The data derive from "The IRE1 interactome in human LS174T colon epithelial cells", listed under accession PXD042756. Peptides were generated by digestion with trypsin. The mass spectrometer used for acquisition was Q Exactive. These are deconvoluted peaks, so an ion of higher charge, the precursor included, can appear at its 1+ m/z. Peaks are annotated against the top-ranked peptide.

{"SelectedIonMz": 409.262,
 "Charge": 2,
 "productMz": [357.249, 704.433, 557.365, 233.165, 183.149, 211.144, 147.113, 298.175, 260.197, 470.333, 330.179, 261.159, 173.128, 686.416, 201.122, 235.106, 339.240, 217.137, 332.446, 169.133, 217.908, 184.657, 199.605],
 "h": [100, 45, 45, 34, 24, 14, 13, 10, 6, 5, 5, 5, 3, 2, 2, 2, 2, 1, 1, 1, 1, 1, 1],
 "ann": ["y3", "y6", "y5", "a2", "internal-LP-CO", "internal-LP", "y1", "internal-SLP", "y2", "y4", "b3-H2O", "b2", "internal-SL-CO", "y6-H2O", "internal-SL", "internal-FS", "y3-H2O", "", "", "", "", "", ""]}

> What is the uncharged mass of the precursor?
816.509 Da, the result of (m/z minus 1.00728) times 2.

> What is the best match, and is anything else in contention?
1) LFSLPIK (almost certain, 99%)